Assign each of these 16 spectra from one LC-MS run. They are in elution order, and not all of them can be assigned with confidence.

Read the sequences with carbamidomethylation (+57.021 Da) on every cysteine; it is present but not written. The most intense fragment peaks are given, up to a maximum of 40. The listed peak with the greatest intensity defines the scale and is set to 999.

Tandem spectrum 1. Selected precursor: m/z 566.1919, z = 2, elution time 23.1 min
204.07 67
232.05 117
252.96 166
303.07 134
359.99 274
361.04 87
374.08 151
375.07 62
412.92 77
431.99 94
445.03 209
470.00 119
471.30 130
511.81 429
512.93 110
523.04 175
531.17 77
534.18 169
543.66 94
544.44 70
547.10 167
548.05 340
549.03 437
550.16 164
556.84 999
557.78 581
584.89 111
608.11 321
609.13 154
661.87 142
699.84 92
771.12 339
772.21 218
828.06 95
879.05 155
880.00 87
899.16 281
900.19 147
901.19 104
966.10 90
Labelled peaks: y2 +SM(+15.99) (252.96), y3 +C (412.92), y4 +G (470.00), b4 (431.99), b5 +D (547.10), b8 +DGC (879.05), b9 +S (966.10), prec-H2O++ (556.84), b8 isotope (880.00)
Best hit: CGTLDDGCSM(+15.99)
Confidence: very high

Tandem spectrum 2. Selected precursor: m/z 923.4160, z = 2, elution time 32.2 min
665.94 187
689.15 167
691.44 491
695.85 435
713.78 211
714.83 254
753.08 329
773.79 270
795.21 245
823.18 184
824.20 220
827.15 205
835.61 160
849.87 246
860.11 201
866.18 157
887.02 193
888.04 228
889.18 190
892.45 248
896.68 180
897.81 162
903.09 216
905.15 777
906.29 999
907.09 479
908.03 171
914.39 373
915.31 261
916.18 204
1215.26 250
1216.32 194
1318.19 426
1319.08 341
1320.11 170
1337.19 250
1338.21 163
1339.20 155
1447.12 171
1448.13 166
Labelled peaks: y6 (665.94), y7 +S (753.08), y12 (1318.19), y14++ +VE (773.79), y15++ +V (823.18), b16++ (849.87), prec-H2O++ (914.39), y12 isotope (1319.08)
Best hit: VTVVEN(+0.98)GTEYSSSSKEE
Confidence: high

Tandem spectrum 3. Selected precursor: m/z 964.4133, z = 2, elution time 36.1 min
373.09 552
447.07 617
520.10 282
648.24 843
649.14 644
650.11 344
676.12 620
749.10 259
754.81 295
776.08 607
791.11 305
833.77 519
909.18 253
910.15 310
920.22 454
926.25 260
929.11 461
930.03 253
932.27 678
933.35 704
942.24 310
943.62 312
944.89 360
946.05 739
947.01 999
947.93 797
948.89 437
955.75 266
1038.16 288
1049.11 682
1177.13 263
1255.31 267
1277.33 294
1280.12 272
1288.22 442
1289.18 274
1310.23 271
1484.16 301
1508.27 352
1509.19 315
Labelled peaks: y6 (648.24), y7 +T (749.10), y8 +C (909.18), y9 +E (1038.16), y9++ (520.10), y14++ (754.81), y17++ +M(+15.99)SN (929.11), prec-H2O++ (955.75)
Best hit: AM(+15.99)SNPTSNAECTPADAFK
Confidence: moderate

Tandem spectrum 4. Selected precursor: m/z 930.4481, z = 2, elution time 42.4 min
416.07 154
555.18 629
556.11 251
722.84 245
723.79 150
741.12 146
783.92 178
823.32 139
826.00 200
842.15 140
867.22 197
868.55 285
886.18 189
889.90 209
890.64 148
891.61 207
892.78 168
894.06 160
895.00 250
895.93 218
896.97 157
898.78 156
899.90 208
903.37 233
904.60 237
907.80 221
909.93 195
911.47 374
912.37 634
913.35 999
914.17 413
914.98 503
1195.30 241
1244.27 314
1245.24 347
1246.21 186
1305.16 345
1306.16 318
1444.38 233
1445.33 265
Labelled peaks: nothing assigned
Best hit: no confident match

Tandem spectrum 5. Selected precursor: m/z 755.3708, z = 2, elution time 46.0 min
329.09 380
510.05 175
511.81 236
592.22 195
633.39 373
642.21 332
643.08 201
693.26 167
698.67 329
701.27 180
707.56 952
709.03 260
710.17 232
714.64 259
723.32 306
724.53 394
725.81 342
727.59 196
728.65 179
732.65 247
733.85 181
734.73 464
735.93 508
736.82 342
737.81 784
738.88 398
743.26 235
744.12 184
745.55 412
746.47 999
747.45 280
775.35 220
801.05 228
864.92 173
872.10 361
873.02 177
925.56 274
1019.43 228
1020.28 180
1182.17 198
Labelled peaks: y3 +PGR (329.09), y6 +EN(+0.98)Q (701.27), y8 +NG (872.10), y9 +F (1019.43), y9++ (510.05), y11++ +TY (642.21), y12++ +L (698.67), prec-H2O++ (746.47), y8 isotope (873.02), y9 isotope (1020.28)
Best hit: ILTYFNGEN(+0.98)QPGR
Confidence: low
Alternative assignments: ILTYFN(+0.98)GENQPGR [very low]; ILTYFNGENQ(+0.98)PGR [very low]
The fragments leave the site open.

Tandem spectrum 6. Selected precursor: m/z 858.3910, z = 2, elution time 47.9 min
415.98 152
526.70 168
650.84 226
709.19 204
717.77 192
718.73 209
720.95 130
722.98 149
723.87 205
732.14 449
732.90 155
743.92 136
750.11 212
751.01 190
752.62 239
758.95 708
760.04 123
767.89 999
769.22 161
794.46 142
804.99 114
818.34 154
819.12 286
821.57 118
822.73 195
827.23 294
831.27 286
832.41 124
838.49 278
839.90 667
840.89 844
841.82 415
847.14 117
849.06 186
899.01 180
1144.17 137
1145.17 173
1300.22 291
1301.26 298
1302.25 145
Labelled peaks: y3 +YAY (415.98), b7 (732.14), b8 +S (819.12), b11 +PEV (1144.17), b13++ +GV (650.84), b15++ or y15-H2O++ (767.89), prec-H2O++ (849.06)
Best hit: YMHGAATSPEVGVYAY
Confidence: very low

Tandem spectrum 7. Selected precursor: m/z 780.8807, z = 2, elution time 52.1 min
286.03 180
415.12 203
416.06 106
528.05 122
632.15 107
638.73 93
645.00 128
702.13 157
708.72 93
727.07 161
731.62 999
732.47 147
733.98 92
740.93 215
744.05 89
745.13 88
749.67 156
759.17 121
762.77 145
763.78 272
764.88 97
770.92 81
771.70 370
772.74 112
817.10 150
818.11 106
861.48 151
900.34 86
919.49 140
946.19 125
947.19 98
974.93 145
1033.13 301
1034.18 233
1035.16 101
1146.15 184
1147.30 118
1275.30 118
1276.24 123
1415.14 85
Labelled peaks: y6 (645.00), y7 +G (702.13), y8 +D (817.10), y9 +E (946.19), y10 +S (1033.13), y11 +I (1146.15), y12 +E (1275.30), y13++ +W (731.62), b2 +VW (286.03), b3 +E (415.12), b4 +I (528.05), b6 +SE (744.05), prec-H2O++ (771.70), y10 isotope (1034.18), y11 isotope (1147.30)
Best hit: VWEISEDGN(+0.98)GNVIK
Confidence: moderate
Alternative assignments: VWEISEDGNGN(+0.98)VIK [very low]
The fragments leave the site open.

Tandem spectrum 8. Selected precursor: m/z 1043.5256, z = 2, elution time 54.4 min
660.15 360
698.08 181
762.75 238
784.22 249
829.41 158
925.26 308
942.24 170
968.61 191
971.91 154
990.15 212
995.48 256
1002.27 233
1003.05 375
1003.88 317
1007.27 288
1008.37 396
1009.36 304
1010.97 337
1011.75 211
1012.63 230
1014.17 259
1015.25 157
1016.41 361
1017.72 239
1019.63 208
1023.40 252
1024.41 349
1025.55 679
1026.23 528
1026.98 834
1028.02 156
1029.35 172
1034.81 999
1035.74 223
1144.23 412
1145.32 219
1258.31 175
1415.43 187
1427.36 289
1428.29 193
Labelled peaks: nothing assigned
Best hit: no confident match

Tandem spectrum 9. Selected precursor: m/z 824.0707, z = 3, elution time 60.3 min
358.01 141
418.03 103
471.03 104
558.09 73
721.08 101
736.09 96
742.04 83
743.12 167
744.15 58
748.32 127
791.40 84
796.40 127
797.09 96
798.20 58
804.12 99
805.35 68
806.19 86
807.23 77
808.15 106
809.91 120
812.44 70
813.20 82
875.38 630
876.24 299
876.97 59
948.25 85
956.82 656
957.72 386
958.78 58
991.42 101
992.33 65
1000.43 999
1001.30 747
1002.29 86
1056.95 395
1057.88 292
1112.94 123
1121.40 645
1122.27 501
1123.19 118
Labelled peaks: y4 (418.03), y7 +PIN(+0.98) (743.12), y14++ (796.40), y16++ +TG (875.38), y17++ +Y (956.82), y19++ +LS (1056.95), y20++ +E (1121.40), b3 +VEE (358.01), b4 +L (471.03), b5 +S (558.09), b6 +Y (721.08), b13++ (736.09), y18-H2O++ (991.42), b7-H2O (804.12), y9 or y18++ (1000.43), y7 isotope (744.15)
Best hit: VEELSYTGSYLDIEKPIN(+0.98)AGDR
Confidence: moderate

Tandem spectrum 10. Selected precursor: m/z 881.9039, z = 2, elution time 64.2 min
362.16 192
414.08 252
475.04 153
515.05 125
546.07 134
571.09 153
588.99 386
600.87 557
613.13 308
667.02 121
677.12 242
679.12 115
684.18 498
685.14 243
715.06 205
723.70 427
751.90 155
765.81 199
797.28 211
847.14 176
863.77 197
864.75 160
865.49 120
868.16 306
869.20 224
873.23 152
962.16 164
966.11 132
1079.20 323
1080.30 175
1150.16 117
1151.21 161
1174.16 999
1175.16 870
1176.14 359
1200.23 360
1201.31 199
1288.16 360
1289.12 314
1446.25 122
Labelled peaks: y4 (546.07), y5 +M (677.12), y7 +GI (847.14), y8 +N(+0.98) (962.16), y10 +PD (1174.16), y11 +N (1288.16), y13++ +EI (765.81), b4 (475.04), b5 +N (588.99), b5-H2O (571.09), b11-NH3 (1200.23), y10 isotope (1175.16), b11-NH3 isotope (1201.31), y11 isotope (1289.12)
Best hit: TMEINPDN(+0.98)GIMEELR
Confidence: very high

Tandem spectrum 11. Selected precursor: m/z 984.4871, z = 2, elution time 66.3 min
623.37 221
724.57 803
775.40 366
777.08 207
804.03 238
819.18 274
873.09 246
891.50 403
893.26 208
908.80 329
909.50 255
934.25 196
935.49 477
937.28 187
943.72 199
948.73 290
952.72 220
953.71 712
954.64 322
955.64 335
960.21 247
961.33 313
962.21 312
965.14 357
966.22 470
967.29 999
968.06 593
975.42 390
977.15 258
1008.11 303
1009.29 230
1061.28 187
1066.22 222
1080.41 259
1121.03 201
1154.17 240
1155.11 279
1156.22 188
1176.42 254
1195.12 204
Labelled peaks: nothing assigned
Best hit: no reliable match

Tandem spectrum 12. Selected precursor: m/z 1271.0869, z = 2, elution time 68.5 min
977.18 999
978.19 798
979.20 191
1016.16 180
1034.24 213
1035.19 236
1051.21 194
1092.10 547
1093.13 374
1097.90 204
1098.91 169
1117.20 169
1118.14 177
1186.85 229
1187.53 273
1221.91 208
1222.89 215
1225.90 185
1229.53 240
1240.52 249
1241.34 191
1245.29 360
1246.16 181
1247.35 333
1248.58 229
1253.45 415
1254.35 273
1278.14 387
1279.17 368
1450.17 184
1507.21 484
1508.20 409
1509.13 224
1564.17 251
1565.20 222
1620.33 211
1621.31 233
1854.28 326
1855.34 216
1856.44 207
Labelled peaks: y8 (977.18), y9 +D (1092.10), y11 +GE (1278.14), y13 +TQ (1507.21), y14 +L (1620.33), b9 (1034.24), b9-H2O (1016.16), b10-H2O (1117.20), b11-H2O (1245.29), y9 isotope (1093.13), b11-H2O isotope (1246.16), y11 isotope (1279.17), y13 isotope (1508.20), y14 isotope (1621.31)
Best hit: ISEDEISFLTQGEDPYDDNVVR
Confidence: moderate

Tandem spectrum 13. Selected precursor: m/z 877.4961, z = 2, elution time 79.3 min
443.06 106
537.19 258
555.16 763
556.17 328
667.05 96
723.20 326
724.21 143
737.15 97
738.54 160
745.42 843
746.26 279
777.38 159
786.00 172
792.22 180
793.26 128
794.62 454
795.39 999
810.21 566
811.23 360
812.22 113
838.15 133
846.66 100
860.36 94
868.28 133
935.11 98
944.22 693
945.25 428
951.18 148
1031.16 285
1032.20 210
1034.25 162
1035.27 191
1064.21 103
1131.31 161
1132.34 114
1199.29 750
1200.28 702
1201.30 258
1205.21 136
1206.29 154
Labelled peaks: y10 (944.22), y11 +S (1031.16), y13 +PA (1199.29), b6 (555.16), b8 +PA (723.20), b9 +S (810.21), b12 +PGA (1035.27), b6-H2O (537.19), b9-H2O (792.22), prec-H2O++ (868.28), b6 isotope (556.17), b8 isotope (724.21), b9 isotope (811.23), y10 isotope (945.25), y11 isotope (1032.20), y13 isotope (1200.28)
Best hit: VIATGLPASPGAAVGQVVF
Confidence: high

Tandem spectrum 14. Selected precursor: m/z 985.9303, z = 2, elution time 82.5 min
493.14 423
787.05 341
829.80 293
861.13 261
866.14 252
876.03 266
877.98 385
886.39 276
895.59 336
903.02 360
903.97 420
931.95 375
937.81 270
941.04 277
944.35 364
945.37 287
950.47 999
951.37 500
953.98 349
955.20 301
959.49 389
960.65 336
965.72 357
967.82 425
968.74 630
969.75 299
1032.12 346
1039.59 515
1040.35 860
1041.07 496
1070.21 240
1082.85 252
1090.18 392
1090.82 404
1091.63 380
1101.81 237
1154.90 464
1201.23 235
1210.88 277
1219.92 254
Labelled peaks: b4 (493.14), b9 or y10 (1070.21)
Best hit: NCMSEFMGLIYGGYEAK with an M+1 precursor
Confidence: very low

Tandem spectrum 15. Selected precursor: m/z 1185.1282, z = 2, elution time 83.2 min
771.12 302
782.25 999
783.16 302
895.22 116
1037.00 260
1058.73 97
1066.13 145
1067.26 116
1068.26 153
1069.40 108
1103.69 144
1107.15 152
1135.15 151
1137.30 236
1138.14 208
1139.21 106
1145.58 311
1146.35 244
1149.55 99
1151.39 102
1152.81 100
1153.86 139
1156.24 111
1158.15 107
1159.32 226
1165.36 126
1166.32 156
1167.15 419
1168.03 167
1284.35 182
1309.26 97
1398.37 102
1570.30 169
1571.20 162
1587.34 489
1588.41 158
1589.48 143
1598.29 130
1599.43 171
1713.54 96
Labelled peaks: y7 (782.25), y8 +L (895.22), y10 +GN (1066.13), y11 +A (1137.30), y12 +F (1284.35), y16 (1713.54), b7 (771.12), b15 (1587.34), b10-NH3 (1068.26), y7 isotope (783.16), b10-NH3 isotope (1069.40), y11 isotope (1138.14), b15 isotope (1588.41)
Best hit: PGLQFIDNSLFAGNLPPELAQK
Confidence: high

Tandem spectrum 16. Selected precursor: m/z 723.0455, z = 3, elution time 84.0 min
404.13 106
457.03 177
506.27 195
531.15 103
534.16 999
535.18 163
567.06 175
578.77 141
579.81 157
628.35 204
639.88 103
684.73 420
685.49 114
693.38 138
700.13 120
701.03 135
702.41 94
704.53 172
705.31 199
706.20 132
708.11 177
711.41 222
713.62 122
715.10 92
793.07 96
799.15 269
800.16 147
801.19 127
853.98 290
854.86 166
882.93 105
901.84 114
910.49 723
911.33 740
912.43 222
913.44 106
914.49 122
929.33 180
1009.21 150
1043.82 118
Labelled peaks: y4 (404.13), y5 +Y (567.06), y10 (1009.21), y11++ +F (578.77), y12++ +V (628.35), y13++ +I (684.73), b6 (700.13), b7 +V (799.15), b10++ +IVF (579.81), b17++ (911.33), b7 isotope (800.16)
Best hit: YQLPVVVIVFNN(+0.98)GGVYGGDR
Confidence: moderate
Alternative assignments: YQLPVVVIVFN(+0.98)NGGVYGGDR [very low]
The fragments leave the site open.

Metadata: Enzymatic digestion was performed using trypsin. Fragmentation type: CID. Expect fragment mass errors of up to 0.5 m/z.